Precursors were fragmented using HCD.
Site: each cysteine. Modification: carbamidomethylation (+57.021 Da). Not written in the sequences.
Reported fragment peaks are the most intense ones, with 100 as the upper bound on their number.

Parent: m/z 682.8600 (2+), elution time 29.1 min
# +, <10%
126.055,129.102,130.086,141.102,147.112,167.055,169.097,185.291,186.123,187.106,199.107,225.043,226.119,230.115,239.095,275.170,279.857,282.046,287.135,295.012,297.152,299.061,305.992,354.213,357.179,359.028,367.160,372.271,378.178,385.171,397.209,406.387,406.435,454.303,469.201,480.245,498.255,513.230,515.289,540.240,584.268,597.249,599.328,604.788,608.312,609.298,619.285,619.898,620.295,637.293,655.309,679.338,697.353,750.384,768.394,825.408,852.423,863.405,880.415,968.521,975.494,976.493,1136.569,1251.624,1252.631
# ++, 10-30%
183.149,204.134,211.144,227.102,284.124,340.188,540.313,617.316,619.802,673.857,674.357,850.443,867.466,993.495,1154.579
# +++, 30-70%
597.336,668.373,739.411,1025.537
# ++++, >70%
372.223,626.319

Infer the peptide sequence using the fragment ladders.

Precursor m/z = 682.8600, charge = 2+, neutral mass = 1363.705 Da.

Reading from the C-terminal end, the y series starts at water plus a proton (19.018):
y1 147.112: +128.094 = K
y2 204.134: +57.022 = G
y3 275.170: +71.036 = A
y4 372.223: +97.053 = P
y6 540.313: +168.090 = a gap consistent with A + P
y7 597.336: +57.023 = G
y8 668.373: +71.037 = A
y9 739.411: +71.038 = A
y10 867.466: +128.055 = Q
y11 968.521: +101.055 = T
y12 1025.537: +57.016 = G
y13 1154.579: +129.042 = E
y14 1251.624: +97.045 = P
Delta mass, final y ion to intact peptide (MH+): 113.09 = L/I

The b ladder begins at 1.007 (a proton) and is read from the N-terminus:
b2 211.144: +210.137 = a gap consistent with L/I + P
b3 340.188: +129.044 = E
b4 397.209: +57.021 = G
b5 498.255: +101.046 = T
b6 626.319: +128.064 = Q
b7 697.353: +71.034 = A
b8 768.394: +71.041 = A
b9 825.408: +57.014 = G
b11 993.495: +168.087 = a gap consistent with A + P

Partial sequence: LPEGTQAAG<gap 168.087>PAGK. Each L may be isoleucine.

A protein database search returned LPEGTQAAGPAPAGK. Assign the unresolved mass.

The gap of 168.087 is PA, calculated 168.090.
Total: 1363.710 Da calculated, 1363.705 Da from the precursor.

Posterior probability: 99%
Fragment matches: 147.112: y1 | 204.134: y2 | 275.170: y3 | 372.223: y4 | 540.313: y6 | 597.336: y7 | 668.373: y8 | 739.411: y9 | 867.466: y10 | 968.521: y11 | 1025.537: y12 | 1154.579: y13 | 1251.624: y14 | 211.144: b2 | 340.188: b3 | 397.209: b4 | 498.255: b5 | 626.319: b6 | 697.353: b7 | 768.394: b8 | 825.408: b9 | 993.495: b11 | 129.102: y1-18 | 130.086: y1-17 | 186.123: y2-18 | 187.106: y2-17 | 354.213: y4-18 | 850.443: y10-17 | 1136.569: y13-18 | 617.316: y14-18^2+ | 480.245: b5-18 | 679.338: b7-18 | 750.384: b8-18 | 975.494: b11-18 | 183.149: a2 | 673.857: parent-18^2+ | 141.102: internal-PA-28 | 169.097: internal-PA | 199.107: internal-PE-28 | 226.119: internal-AGP | 227.102: internal-PE | 230.115: internal-TQ | 284.124: internal-PEG | 287.135: internal-GTQ | 385.171: internal-PEGT | 513.230: internal-PEGTQ | 584.268: internal-PEGTQA | 674.357: parent-18^2+ isotope | 976.493: b11-18 isotope